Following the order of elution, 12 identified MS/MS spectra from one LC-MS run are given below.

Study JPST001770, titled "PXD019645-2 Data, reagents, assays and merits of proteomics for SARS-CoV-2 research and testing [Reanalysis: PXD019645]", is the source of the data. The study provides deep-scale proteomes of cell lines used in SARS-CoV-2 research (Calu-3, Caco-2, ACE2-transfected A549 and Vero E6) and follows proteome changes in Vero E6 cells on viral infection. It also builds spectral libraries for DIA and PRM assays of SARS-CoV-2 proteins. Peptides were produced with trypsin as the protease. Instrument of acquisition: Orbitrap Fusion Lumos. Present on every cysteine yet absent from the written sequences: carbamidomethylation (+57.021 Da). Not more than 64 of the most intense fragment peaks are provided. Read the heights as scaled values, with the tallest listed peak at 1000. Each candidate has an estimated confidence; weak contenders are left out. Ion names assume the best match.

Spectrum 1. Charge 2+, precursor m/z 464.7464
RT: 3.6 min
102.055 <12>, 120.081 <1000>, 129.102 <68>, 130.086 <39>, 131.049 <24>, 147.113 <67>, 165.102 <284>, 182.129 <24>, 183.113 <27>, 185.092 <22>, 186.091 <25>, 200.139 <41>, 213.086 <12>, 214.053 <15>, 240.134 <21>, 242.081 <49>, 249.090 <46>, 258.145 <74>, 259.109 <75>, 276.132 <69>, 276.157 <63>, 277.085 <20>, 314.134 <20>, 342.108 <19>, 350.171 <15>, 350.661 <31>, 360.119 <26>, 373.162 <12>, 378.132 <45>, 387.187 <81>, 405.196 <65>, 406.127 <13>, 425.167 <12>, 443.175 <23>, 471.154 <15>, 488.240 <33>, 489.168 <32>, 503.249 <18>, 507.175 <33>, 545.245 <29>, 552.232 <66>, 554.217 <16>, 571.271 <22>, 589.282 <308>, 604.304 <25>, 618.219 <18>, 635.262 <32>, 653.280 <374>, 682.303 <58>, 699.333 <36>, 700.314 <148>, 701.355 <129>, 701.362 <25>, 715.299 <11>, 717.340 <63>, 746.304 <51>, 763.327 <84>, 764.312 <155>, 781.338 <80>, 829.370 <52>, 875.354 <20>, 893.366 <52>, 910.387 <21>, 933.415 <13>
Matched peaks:
y4 503.249
y5 +T 604.304
y6 +P 701.355
a2 200.139
imm. E 102.055
Ranked matches: {"QVPTEQAR": "90%"}
Modified residues: none
Precursor mass error: +0.9 ppm
Neutral mass: 927.478 Da

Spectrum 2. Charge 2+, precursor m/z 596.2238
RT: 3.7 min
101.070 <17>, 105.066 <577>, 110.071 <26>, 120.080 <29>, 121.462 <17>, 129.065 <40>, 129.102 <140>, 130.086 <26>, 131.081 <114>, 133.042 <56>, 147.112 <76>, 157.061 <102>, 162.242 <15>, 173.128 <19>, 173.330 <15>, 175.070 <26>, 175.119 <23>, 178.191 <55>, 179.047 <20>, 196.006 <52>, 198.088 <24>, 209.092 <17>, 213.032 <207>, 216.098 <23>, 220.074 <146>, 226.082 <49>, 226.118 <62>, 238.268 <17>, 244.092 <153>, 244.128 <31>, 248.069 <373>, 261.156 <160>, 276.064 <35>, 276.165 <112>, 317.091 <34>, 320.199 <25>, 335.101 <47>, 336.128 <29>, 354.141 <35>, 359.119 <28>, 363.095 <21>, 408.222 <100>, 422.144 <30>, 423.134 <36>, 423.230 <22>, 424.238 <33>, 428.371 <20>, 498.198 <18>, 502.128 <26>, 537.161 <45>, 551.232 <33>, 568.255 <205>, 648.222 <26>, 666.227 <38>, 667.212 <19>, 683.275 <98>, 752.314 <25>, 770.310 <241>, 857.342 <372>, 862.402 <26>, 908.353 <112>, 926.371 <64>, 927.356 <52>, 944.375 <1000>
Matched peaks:
y1 +K 147.112
y2 +N 261.156
y3 +F 408.222
y4 +C 568.255
y5 +D 683.275
y6 +S 770.310
y7 +S 857.342
y8 +S 944.375
b2 +SC 248.069
b3 +S 335.101
y1-H2O 129.102
y1-NH3 130.086
y2-NH3 244.128
y4-NH3 551.232
y8-H2O 926.371
y8-NH3 927.356
b3-H2O 317.091
a2 220.074
int(SS-H2O) 157.061
int(SS) 175.070
int(DC) 276.064
int(SDC) 363.095
int(DCF) 423.134
imm. F 120.080
imm. C(cam) 133.042
Ranked matches: {"SCSSSDCFNK": "99%"}
Modified residues: only the fixed ones
Precursor mass error: -0.1 ppm
Neutral mass: 1190.433 Da

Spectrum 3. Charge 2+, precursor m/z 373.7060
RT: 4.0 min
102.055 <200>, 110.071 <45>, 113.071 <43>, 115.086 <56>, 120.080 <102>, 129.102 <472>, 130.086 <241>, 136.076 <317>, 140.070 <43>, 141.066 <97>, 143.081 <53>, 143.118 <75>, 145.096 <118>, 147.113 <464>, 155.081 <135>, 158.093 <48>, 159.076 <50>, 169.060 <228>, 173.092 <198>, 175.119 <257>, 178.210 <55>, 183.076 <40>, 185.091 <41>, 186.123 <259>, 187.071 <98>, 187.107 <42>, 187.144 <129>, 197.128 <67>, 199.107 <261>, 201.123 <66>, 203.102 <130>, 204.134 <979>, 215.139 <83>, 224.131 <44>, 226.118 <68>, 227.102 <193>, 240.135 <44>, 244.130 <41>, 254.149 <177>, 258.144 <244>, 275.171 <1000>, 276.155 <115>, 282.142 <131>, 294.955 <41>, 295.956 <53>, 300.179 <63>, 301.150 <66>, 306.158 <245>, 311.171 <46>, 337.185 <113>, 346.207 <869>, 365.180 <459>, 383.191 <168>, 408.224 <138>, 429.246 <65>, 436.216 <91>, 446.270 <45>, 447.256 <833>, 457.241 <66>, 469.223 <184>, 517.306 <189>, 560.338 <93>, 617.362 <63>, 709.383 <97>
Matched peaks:
y1 +K 147.113
y2 +G 204.134
y3 +A 275.171
y4 +A 346.207
y5 +T 447.256
y5++ 224.131
y6 +L 560.338
y7 +G 617.362
b2 +EG 187.071
y1-H2O 129.102
y1-NH3 130.086
y2-H2O 186.123
y2-NH3 187.107
y3-NH3 258.144
y5-H2O 429.246
y7-H2O++ 300.179
b2-H2O 169.060
b3-H2O 282.142
b4-H2O 383.191
a1 102.055
a2 159.076
int(AA-CO) 115.086
int(AA) 143.081
int(TA-CO) 145.096
int(TA-H2O) 155.081
int(TA) 173.092
int(LT-CO) 187.144
int(LT-H2O) 197.128
int(LT) 215.139
int(TAA-H2O) 226.118
int(TAA) 244.130
int(TAAG) 301.150
Ranked matches: {"EGLTAAGK": "99%"}
Modified residues: none
Precursor mass error: +0.6 ppm
Neutral mass: 745.397 Da

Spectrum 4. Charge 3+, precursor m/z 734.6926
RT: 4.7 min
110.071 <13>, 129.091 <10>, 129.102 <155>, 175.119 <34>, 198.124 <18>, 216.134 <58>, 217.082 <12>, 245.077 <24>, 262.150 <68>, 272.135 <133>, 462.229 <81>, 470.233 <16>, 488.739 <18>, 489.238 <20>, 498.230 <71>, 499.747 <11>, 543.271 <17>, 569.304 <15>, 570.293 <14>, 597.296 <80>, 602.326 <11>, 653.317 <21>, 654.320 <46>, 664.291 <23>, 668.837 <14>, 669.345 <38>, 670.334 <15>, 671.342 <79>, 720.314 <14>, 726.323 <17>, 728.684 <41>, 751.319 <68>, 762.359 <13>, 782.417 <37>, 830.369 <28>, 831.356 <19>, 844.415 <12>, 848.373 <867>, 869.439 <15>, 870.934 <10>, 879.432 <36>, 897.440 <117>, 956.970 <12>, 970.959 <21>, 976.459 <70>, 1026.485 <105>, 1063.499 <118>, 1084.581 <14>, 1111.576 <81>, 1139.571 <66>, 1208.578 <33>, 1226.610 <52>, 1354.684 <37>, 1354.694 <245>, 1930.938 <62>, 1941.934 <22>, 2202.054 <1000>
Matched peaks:
y1 +R 175.119
y2 +S 262.150
y4 +AE 462.229
y6 +SD 664.291
y7 +S 751.319
y8 +P 848.373
y9 +K 976.459
y9++ 488.739
y10 +S 1063.499
y12++ +EL 653.317
y18 1930.938
b2 +RD 272.135
b4 +PE 498.230
b5 +V 597.296
b6 +G 654.320
b7 +K 782.417
b8 +D 897.440
b9 +E 1026.485
b10 +L 1139.571
b10++ 570.293
b11 +S 1226.610
b12 +K 1354.694
b16++ 870.934
b18++ +AE 970.959
y8-H2O 830.369
y8-NH3 831.356
y16-NH3++ 844.415
y18-H2O++ 956.970
b8-H2O 879.432
b11-H2O 1208.578
b12-H2O++ 668.837
b12-NH3++ 669.345
a4 470.233
a5 569.304
a10 1111.576
precursor-H2O+++ 728.684
precursor 2202.054
int(SK-H2O) 198.124
int(SK) 216.134
int(ES) 217.082
int(DE) 245.077
y9++ 13C 489.238
Ranked matches: {"RDPEVGKDELSKPSSDAESR": "99%"}
Modified residues: none
Precursor mass error: -0.0 ppm
Neutral mass: 2201.056 Da

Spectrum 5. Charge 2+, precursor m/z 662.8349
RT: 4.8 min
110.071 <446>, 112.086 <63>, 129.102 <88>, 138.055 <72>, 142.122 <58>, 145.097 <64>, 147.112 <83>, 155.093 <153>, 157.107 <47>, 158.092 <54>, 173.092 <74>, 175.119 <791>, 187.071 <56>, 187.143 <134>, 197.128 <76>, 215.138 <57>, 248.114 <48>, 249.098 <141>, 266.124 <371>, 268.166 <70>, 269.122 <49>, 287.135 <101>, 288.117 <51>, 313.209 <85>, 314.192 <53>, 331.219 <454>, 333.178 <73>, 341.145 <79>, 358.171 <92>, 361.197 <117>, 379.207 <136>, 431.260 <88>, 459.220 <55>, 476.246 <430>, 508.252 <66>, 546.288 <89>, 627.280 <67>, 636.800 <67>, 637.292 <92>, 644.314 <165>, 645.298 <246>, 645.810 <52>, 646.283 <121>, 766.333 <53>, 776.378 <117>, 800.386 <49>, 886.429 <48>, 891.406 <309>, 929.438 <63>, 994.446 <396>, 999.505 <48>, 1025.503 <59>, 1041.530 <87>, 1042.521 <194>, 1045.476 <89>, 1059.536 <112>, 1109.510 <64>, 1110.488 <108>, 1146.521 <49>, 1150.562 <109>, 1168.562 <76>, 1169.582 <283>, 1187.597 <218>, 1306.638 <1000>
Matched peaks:
y1 +R 175.119
y2 +R 331.219
y8 1059.536
y9 +Q 1187.597
b2 +HQ 266.124
b3 +I 379.207
b4 +E 508.252
b5 +E 637.292
b6 +E 766.333
b8 +LD 994.446
y1-H2O 157.107
y1-NH3 158.092
y2-H2O 313.209
y2-NH3 314.192
y6-NH3 800.386
y7-NH3 929.438
y8-H2O 1041.530
y8-NH3 1042.521
y9-H2O 1169.582
b2-H2O 248.114
b2-NH3 249.098
b3-H2O 361.197
imm. H 110.071
imm. R-NH3 112.086
Ranked matches: {"HQIEEELDRR": "99%"}
Modified residues: none
Precursor mass error: +1.6 ppm
Neutral mass: 1323.655 Da

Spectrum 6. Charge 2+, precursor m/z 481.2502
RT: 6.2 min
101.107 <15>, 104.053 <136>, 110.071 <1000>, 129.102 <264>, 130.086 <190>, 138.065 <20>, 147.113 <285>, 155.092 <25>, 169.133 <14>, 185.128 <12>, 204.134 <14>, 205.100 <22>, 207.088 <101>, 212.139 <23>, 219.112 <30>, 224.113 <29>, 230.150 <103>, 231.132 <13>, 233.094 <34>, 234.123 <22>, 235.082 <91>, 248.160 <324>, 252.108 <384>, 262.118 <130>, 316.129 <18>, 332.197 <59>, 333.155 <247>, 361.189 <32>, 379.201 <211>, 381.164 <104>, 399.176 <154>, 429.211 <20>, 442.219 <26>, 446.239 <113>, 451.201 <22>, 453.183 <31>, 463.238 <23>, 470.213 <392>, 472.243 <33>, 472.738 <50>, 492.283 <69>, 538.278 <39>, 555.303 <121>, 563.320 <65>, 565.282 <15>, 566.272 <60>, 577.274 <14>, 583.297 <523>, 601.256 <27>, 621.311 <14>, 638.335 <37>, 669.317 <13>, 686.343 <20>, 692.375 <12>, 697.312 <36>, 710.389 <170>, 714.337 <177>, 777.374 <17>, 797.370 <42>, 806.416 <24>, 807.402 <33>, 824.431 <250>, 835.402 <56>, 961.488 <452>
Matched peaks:
y1 +K 147.113
y2 +T 248.160
y3 +M 379.201
y4 +I 492.283
y5 +A 563.320
y6 +F 710.389
y7 +N 824.431
b2 +HN 252.108
b3 +F 399.176
b4 +A 470.213
b5 +I 583.297
b6 +M 714.337
y1-H2O 129.102
y1-NH3 130.086
y2-H2O 230.150
y2-NH3 231.132
y3-H2O 361.189
y6-H2O 692.375
y7-H2O 806.416
y7-NH3 807.402
b2-NH3 235.082
b3-H2O 381.164
b4-NH3 453.183
b5-H2O 565.282
b5-NH3 566.272
b6-NH3 697.312
b7-H2O 797.370
a2 224.113
a4 442.219
a5 555.303
a6 686.343
precursor-H2O++ 472.243
precursor-NH3++ 472.738
precursor 961.488
int(AI) 185.128
int(MT-CO) 205.100
int(FA) 219.112
int(MT) 233.094
int(NF-CO) 234.123
int(NF) 262.118
int(FAI) 332.197
int(NFA) 333.155
int(NFAI) 446.239
int(FAIM) 463.238
imm. K 101.107
imm. M 104.053
imm. H 110.071
Ranked matches: {"HNFAIMTK": "99%"}
Modified residues: none
Precursor mass error: +0.8 ppm
Neutral mass: 960.486 Da

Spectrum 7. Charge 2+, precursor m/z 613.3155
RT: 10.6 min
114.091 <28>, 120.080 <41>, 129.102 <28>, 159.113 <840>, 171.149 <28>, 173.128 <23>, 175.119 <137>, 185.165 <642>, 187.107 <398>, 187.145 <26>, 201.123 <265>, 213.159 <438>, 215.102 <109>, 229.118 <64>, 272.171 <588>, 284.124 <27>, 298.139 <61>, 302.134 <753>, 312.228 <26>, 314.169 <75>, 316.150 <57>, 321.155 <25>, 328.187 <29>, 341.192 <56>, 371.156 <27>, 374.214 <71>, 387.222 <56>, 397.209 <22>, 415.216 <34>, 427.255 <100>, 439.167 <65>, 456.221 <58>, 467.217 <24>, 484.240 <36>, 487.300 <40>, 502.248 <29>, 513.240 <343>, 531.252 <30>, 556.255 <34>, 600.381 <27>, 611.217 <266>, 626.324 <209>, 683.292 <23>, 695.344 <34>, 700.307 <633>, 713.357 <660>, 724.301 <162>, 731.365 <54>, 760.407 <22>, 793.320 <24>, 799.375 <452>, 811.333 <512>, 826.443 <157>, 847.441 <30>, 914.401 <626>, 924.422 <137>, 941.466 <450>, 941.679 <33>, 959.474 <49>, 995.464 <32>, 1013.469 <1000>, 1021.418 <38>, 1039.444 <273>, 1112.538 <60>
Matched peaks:
y1 +R 175.119
y4 +SMY 556.255
y6 +SG 700.307
y7 +V 799.375
y8 +D 914.401
y9 +V 1013.469
y10 +V 1112.538
b2 +LV 213.159
b3 +V 312.228
b4 +D 427.255
y2-NH3 321.155
y5-H2O++ 298.139
y9-H2O 995.464
a2 185.165
int(DVS-H2O) 284.124
int(DVS) 302.134
int(VVD) 314.169
int(GSMY) 439.167
Ranked matches: {"LVVDVSGSMYR": "99%"}
Modified residues: none
Precursor mass error: -0.7 ppm
Neutral mass: 1224.616 Da

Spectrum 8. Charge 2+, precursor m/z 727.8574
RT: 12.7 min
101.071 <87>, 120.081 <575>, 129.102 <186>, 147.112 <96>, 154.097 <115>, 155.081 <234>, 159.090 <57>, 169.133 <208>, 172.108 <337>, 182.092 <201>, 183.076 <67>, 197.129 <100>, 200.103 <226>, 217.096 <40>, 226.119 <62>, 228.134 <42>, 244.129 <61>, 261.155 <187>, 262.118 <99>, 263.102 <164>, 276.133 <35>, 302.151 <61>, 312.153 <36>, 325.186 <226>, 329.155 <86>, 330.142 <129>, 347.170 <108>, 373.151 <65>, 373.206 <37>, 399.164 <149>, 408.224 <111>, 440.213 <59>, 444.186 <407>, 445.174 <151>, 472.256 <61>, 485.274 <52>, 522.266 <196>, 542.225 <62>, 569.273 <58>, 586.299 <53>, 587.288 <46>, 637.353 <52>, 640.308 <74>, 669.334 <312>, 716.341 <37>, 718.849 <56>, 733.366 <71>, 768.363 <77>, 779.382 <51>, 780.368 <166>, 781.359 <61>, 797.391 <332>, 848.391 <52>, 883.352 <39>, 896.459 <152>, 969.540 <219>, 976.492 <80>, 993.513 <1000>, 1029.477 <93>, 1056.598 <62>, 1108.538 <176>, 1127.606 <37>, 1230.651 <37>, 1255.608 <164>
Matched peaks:
y1 +K 147.112
y2 +N 261.155
y3 +F 408.224
y4 +N 522.266
y5 +F 669.334
y6 +Q 797.391
y7 +V 896.459
y8 +P 993.513
y9 +D 1108.538
y10 +F 1255.608
b2 +QA 200.103
b3 +F 347.170
y1-H2O 129.102
y2-NH3 244.129
y6-NH3 780.368
y8-NH3 976.492
b2-H2O 182.092
b2-NH3 183.076
b3-NH3 330.142
b4-H2O 444.186
b4-NH3 445.174
b5-NH3 542.225
b6-H2O 640.308
b7-H2O 768.363
b9-H2O 1029.477
a1 101.071
a2 172.108
precursor-H2O++ 718.849
int(PV-CO) 169.133
int(PV) 197.129
int(VQ) 228.134
int(FN) 262.118
int(FD) 263.102
int(QF) 276.133
int(DPV) 312.153
int(PVQ) 325.186
int(DPVQ) 440.213
int(PVQF) 472.256
int(PVQFN) 586.299
int(PVQFNF) 733.366
imm. F 120.081
Ranked matches: {"QAFDPVQFNFNK": "99%"}
Modified residues: none
Precursor mass error: +0.8 ppm
Neutral mass: 1453.700 Da

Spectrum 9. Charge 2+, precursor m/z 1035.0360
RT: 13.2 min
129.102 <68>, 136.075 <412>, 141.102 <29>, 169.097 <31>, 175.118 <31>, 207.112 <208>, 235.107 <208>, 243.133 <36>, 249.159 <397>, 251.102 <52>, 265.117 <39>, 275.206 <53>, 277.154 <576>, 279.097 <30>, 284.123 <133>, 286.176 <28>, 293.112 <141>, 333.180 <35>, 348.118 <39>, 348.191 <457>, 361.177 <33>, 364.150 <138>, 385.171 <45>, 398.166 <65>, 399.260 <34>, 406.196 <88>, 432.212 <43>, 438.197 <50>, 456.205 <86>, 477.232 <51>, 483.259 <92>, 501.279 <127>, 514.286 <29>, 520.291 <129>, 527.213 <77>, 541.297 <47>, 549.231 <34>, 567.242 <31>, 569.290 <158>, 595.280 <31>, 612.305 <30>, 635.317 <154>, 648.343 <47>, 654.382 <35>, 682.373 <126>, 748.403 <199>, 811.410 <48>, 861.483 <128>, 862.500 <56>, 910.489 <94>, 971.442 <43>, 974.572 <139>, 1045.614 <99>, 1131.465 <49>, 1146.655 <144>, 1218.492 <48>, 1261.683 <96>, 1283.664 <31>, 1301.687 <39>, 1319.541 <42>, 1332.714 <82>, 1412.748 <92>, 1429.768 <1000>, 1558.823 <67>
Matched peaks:
y2 +KK 275.206
y4 +NM 520.291
y5 +D 635.317
y6 +L 748.403
y7 +L 861.483
y8 +L 974.572
y9 +A 1045.614
y10 +T 1146.655
y11 +D 1261.683
y12 +A 1332.714
y13 +P 1429.768
y14 +E 1558.823
b2 +LY 277.154
b3 +A 348.191
y1-H2O 129.102
y13-NH3 1412.748
a2 249.159
int(PA-CO) 141.102
int(PA) 169.097
int(YA-CO) 207.112
int(YA) 235.107
int(YE-CO) 265.117
int(PAD) 284.123
int(TAL) 286.176
int(YE) 293.112
int(AYE) 364.150
int(PADT) 385.171
int(TALL) 399.260
int(PADTA) 456.205
int(YAYE) 527.213
int(PADTAL) 569.290
imm. Y 136.075
Ranked matches: {"LYAYEPADTALLLDNMKK": "99%"}
Modified residues: none
Precursor mass error: +1.1 ppm
Neutral mass: 2068.057 Da
Looks chimeric with: DYSVTYGHCPEITVYTSCCYFPSAAR (3+, m/z 1035.45): y1 175.118, b2 279.097, y5 501.279, y6 648.343, y7 811.410, y8 971.442, y9 1131.465, y11 1319.541

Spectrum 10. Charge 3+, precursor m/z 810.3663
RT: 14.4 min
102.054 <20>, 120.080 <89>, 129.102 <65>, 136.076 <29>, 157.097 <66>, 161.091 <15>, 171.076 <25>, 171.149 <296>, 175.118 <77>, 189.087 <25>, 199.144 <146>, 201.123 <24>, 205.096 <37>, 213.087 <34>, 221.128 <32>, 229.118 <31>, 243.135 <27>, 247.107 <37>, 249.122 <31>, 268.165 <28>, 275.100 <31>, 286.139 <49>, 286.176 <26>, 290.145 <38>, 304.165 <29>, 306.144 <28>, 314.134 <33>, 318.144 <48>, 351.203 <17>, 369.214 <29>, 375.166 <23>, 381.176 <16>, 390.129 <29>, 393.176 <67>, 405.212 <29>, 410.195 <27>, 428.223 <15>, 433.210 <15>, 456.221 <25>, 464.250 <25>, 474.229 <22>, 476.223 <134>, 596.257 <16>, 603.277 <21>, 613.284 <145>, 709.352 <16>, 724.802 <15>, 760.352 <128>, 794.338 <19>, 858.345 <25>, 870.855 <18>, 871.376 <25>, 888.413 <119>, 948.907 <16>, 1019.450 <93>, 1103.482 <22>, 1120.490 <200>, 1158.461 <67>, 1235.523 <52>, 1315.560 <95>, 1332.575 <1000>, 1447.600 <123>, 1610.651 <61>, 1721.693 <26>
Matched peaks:
y1 +R 175.118
y2 +D 290.145
y3 +W 476.223
y4 +H 613.284
y5 +F 760.352
y6 +Q 888.413
y7 +M 1019.450
y8 +T 1120.490
y9 +D 1235.523
y10 +P 1332.575
y11 +D 1447.600
y12 +Y 1610.651
b2 +VV 199.144
b3 +S 286.176
y4-NH3 596.257
y6-NH3 871.376
y10-NH3 1315.560
y13-H2O 1721.693
b3-H2O 268.165
b4-H2O 369.214
a2 171.149
int(GV-CO) 129.102
int(GV) 157.097
int(ST-CO) 161.091
int(ST-H2O) 171.076
int(ST) 189.087
int(VE-CO) 201.123
int(FG) 205.096
int(DP) 213.087
int(TF-CO) 221.128
int(VE) 229.118
int(TF) 249.122
int(GVE) 286.139
int(FGV) 304.165
int(TFG) 306.144
int(PDT) 314.134
int(STFG) 393.176
int(TFGV) 405.212
int(FGVE) 433.210
imm. E 102.054
imm. F 120.080
imm. Y 136.076
Ranked matches: {"VVSTFGVEYDPDTMQFHWDR": "99%"}
Modified residues: none
Precursor mass error: -1.0 ppm
Neutral mass: 2428.077 Da

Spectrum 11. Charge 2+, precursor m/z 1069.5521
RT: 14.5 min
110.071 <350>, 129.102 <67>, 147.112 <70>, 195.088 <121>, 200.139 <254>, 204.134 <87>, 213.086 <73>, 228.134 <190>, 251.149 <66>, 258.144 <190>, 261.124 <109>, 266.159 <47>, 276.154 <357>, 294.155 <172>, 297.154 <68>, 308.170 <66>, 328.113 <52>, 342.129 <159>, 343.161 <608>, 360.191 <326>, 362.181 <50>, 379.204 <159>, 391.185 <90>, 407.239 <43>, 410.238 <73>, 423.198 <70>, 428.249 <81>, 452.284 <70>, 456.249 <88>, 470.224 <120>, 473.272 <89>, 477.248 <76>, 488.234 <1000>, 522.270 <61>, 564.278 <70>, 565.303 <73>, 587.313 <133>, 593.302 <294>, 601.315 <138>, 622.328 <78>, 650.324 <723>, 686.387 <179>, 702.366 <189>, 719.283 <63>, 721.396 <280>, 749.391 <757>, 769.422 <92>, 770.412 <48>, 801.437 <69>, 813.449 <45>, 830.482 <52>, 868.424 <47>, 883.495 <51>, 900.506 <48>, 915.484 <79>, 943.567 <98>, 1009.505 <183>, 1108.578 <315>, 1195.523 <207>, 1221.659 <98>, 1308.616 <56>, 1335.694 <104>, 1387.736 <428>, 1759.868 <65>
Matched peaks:
y1 +K 147.112
y2 +G 204.134
y4 +CL 477.248
y7 +YLD 868.424
y10 +PDD 1195.523
y11 +L 1308.616
y15 1759.868
b3 +QLH 379.204
b7 830.482
b8 +L 943.567
y1-H2O 129.102
b3-NH3 362.181
b7-NH3 813.449
imm. H 110.071
Ranked matches: {"QLHPQLLLPDDYLDCLGK": "90%"}
Modified residues: only the fixed ones
Precursor mass error: +0.9 ppm
Neutral mass: 2137.090 Da

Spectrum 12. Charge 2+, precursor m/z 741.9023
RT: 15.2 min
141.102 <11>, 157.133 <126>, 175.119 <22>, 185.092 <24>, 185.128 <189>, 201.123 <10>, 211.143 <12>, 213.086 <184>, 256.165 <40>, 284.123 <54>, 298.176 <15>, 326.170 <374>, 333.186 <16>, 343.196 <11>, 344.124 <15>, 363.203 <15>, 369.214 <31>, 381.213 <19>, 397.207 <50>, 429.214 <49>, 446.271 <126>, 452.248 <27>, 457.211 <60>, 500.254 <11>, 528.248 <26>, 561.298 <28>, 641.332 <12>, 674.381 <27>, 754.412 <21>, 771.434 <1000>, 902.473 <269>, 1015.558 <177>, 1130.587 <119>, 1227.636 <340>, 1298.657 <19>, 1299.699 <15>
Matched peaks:
y1 +R 175.119
y3 +SA 333.186
y4 +L 446.271
y5 +D 561.298
y6 +L 674.381
y7 +P 771.434
y8 +M 902.473
y9 +L 1015.558
y10 +D 1130.587
y11 +P 1227.636
b2 +AL 185.128
b3 +A 256.165
y7-NH3 754.412
y12-NH3++ 641.332
a2 157.133
int(PD-CO) 185.092
int(LS) 201.123
int(PL) 211.143
int(PD) 213.086
int(APD) 284.123
int(PDL) 326.170
int(LAPD) 397.207
int(PDLM) 457.211
Ranked matches: {"ALAPDLMPLDLSAR": "99%"}
Modified residues: none
Precursor mass error: -0.8 ppm
Neutral mass: 1481.790 Da